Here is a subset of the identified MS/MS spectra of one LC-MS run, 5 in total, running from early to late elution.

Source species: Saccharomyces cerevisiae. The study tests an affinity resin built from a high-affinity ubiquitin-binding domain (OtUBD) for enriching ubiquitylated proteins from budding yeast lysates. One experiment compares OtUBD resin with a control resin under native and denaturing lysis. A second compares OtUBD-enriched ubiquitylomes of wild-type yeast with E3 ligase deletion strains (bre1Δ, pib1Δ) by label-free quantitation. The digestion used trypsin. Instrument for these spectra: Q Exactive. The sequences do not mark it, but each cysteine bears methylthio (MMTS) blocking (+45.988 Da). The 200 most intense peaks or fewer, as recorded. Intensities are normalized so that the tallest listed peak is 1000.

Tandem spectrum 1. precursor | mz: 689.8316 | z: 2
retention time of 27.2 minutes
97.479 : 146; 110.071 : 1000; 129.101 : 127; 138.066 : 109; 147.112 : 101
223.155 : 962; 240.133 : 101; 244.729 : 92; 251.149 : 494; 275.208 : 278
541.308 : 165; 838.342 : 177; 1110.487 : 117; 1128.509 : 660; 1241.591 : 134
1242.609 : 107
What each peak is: 147.112: y1 +K | 275.208: y2 +K | 541.308: y4 +HE | 1128.509: y9 | 1241.591: y10 +I | 251.149: b2 +HI | 838.342: b7 | 129.101: y1-H2O | 1110.487: y9-H2O | 223.155: a2 | 110.071: imm. H
Peptide candidates:
1. HIDELDDHEKK (confidence 0.99)
PTMs: none
Chemical formula: C58H91N17O22
Explained intensity: 88%
Protein's organism: Saccharomyces cerevisiae
Order not fixed by the main ion series: D3-D7, H8-E9

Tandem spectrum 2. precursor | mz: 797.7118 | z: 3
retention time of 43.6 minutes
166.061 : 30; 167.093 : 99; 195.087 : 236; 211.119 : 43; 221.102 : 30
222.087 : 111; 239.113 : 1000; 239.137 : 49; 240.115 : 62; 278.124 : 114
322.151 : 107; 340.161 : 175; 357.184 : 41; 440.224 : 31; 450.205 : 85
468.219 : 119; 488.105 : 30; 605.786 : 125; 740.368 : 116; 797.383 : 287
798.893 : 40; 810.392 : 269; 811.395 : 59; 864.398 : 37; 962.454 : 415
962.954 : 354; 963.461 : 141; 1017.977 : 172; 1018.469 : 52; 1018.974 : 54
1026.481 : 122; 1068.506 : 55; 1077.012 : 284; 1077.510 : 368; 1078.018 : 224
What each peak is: 810.392: y7 | 605.786: y10^2 +RED | 864.398: y15^2 | 962.454: y17^2 +PV | 1026.481: y18^2 +Q | 1077.012: y19^2 +T | 239.113: b2 +TH | 340.161: b3 +T | 468.219: b4 +Q | 1017.977: y18-NH3^2 | 221.102: b2-H2O | 322.151: b3-H2O | 450.205: b4-H2O | 211.119: a2 | 440.224: a4 | 240.115: b2 13C | 811.395: y7 13C | 962.954: y17^2 13C | 963.461: y17^2 13C2 | 1077.510: y19^2 13C | 1078.018: y19^2 13C2
Peptide candidates:
1. THTQPVPASFDREDGQHAQNR (confidence 0.90)
PTMs: none
Chemical formula: C99H151N35O35
Explained intensity: 76%
Protein's organism: Saccharomyces cerevisiae
Order not fixed by the main ion series: T1-H2, P5-V6, P7-D11, R12-D14, G15-R21

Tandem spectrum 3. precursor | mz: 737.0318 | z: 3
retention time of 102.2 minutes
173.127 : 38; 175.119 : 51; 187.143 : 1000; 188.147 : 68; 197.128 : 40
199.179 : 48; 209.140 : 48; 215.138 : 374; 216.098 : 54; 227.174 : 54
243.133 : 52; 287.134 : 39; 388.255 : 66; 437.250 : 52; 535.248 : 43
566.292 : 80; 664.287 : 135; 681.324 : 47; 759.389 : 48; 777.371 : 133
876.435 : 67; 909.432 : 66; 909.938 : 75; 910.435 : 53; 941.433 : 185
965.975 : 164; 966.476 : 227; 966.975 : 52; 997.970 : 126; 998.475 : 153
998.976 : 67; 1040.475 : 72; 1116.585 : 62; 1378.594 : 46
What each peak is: 175.119: y1 +R | 437.250: y3 +YV | 566.292: y4 +E | 681.324: y5 +D | 1378.594: y11 | 941.433: y15^2 | 997.970: y16^2 +L | 215.138: b2 +TI | 664.287: y5-NH3 | 909.432: y15-CH4SO^2 | 965.975: y16-CH4SO^2 | 197.128: b2-H2O | 187.143: a2 | 199.179: internal IL-CO | 227.174: internal IL | 243.133: internal IE | 188.147: a2 13C | 909.938: y15-CH4SO^2 13C | 910.435: y15-CH4SO^2 13C2 | 966.476: y16-CH4SO^2 13C | 966.975: y16-CH4SO^2 13C2 | 998.475: y16^2 13C | 998.976: y16^2 13C2
Peptide candidates:
1. TILTVM(+15.99)RPDIENEDEYVR (confidence 0.90)
PTMs: oxidation on M6
Chemical formula: C94H153N25O34S
Explained intensity: 83%
Protein's organism: Saccharomyces cerevisiae
Order not fixed by the main ion series: T1-I2, T4-R7, P8-E13, Y16-V17

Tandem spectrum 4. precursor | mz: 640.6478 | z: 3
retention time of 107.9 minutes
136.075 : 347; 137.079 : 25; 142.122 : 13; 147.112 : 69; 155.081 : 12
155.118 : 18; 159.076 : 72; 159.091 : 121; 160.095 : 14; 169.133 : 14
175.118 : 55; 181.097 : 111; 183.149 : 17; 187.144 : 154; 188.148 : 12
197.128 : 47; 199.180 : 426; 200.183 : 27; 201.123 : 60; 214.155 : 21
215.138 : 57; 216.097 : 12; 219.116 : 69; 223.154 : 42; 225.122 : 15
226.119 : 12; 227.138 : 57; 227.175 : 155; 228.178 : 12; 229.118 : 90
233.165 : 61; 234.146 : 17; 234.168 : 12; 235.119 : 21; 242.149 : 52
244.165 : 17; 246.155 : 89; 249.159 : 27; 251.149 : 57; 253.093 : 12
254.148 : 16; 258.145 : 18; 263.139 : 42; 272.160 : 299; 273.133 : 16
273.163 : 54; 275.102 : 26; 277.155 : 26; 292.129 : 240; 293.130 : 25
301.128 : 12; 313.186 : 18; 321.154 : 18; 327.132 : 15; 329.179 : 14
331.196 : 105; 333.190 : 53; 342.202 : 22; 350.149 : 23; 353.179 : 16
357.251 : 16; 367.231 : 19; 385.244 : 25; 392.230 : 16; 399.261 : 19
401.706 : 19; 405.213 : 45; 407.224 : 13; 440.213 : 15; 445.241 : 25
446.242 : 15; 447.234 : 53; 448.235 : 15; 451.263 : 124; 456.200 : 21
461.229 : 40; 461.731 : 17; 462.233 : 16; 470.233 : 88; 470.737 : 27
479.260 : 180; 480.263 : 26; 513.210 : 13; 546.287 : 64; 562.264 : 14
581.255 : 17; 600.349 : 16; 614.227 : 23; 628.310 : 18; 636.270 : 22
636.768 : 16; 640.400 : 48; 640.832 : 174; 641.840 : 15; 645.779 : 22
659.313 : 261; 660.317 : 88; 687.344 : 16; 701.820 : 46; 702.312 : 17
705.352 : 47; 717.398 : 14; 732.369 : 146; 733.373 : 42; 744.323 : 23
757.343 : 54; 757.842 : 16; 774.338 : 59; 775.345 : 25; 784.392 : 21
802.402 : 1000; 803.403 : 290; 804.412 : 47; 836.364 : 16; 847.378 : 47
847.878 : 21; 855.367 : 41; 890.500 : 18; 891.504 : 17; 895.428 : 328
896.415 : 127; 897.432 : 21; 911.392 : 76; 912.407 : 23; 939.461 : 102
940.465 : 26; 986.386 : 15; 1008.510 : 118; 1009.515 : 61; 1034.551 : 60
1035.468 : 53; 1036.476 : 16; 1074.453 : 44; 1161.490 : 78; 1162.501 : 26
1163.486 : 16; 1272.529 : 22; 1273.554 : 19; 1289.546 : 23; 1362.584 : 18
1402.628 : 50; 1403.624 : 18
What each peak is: 147.112: y1 +K | 333.190: y2 +W | 447.234: y3 +N | 562.264: y4 +D | 659.313: y5 +P | 774.338: y6 +D | 911.392: y7 +H | 456.200: y7^2 | 1074.453: y8 +Y | 1161.490: y9 +S | 581.255: y9^2 | 1289.546: y10 +Q | 1402.628: y11 +L | 701.820: y11^2 | 847.378: y13^2 +YQ | 227.175: b2 +LL | 321.154: y5-H2O^2 | 1272.529: y10-NH3 | 636.270: y10-H2O^2 | 757.343: y12-NH3^2 | 199.180: a2 | 329.179: internal LQS | 405.213: internal LYQ | 513.210: internal YHDP | 136.075: imm. Y | 159.091: imm. W | 137.079: imm. Y 13C | 160.095: imm. W 13C | 200.183: a2 13C | 228.178: b2 13C | 448.235: y3 13C | 636.768: y10-H2O^2 13C | 660.317: y5 13C | 757.842: y12-NH3^2 13C | 775.345: y6 13C | 847.878: y13^2 13C | 1162.501: y9 13C | 1403.624: y11 13C
Peptide candidates:
1. LLYQLQSYHDPDNWK (confidence 0.99)
PTMs: none
Chemical formula: C89H126N22O26
Explained intensity: 29%
Protein's organism: Saccharomyces cerevisiae
Order not fixed by the main ion series: Y3-Q4

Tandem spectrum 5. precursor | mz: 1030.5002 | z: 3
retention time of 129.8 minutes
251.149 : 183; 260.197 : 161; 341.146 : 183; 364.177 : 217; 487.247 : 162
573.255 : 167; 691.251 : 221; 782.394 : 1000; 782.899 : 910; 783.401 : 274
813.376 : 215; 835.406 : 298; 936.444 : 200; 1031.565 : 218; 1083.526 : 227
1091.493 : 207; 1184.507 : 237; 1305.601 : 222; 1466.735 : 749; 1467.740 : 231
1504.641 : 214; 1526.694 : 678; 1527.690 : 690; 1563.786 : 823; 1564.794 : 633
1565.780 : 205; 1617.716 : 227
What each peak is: 260.197: y2 +IK | 1466.735: y13 | 1563.786: y14 +P | 782.394: y14^2 | 251.149: b2 +HL | 835.406: b7 | 936.444: b8 +T | 1083.526: b9 +F | 1526.694: b14 | 364.177: b3-H2O | 341.146: internal PQD | 782.899: y14^2 13C | 783.401: y14^2 13C2 | 1467.740: y13 13C | 1527.690: b14 13C | 1564.794: y14 13C
Peptide candidates:
1. HLMPQDLTFNAGSNPPSYQSSEDVITIK (confidence 0.90)
PTMs: none
Chemical formula: C135H209N35O46S
Explained intensity: 76%
Protein's organism: Saccharomyces cerevisiae
Order not fixed by the main ion series: H1-L2, M3-L7, N10-N14, P16-T26, I27-K28